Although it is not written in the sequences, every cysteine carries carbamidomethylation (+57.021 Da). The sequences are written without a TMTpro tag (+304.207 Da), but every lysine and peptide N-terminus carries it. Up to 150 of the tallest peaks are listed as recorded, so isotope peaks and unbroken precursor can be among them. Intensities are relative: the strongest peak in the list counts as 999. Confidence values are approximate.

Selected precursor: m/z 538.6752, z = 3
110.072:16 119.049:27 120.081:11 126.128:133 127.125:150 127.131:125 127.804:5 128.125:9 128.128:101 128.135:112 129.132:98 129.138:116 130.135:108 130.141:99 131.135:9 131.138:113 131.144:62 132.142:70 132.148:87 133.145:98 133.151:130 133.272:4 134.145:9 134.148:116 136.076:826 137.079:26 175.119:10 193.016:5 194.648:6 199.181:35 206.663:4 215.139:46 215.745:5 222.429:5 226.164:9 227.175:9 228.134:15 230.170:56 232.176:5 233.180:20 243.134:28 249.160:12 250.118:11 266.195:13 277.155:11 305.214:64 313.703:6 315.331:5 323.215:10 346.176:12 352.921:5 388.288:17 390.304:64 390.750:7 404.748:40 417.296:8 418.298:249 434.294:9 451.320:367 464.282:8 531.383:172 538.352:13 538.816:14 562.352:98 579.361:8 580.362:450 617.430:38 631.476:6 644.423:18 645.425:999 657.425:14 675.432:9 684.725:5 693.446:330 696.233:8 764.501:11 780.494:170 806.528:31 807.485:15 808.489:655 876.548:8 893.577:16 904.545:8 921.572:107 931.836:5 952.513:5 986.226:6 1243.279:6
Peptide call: ILNYILEK (low) or ILNYLLEK (low)
The I/L forms fit the peaks equally well.
Fragment assignments (top candidate):
- reporter, 126.128
- reporter, 127.125
- reporter, 127.131
- reporter, 128.125
- reporter, 128.128
- reporter, 128.135
- reporter, 129.132
- reporter, 129.138
- reporter, 130.135
- reporter, 130.141
- reporter, 131.135
- reporter, 131.138
- reporter, 131.144
- reporter, 132.142
- reporter, 132.148
- reporter, 133.145
- reporter, 133.151
- reporter, 134.145
- reporter, 134.148
- imm Y, 136.076
- imm Y M+1, 137.079
- IL-CO internal, 199.181
- LE-CO internal, 215.139
- y1++, 226.164
- IL internal, 227.175
- LN internal, 228.134
- LE internal, 243.134
- YI-CO internal, 249.160
- YI internal, 277.155
- whole tag, 305.214
- a1, 390.304
- b1, 418.298
- y1-NH3, 434.294
- y1, 451.320
- b2, 531.383
- y2-H2O, 562.352
- y2, 580.362
- a3, 617.430
- b3, 645.425
- y3-H2O, 675.432
- y3, 693.446
- a4, 780.494
- y4, 806.528
- b4, 808.489
- a5, 893.577
- b5-NH3, 904.545
- b5, 921.572

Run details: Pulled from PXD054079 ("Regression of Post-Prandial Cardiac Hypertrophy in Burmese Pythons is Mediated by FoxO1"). Organism: Python bivittatus. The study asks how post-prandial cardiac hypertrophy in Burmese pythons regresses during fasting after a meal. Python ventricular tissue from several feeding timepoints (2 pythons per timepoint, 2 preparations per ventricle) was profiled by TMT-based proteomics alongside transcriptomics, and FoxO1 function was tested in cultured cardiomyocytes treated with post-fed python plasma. The sample: material: heart ventricle tissue; mixed: pooled feeding timepoints (TMT multiplex). Digestion protease: trypsin. Spectra from Q Exactive HF-X. These are deconvoluted peaks, so an ion of higher charge, the precursor included, can appear at its 1+ m/z.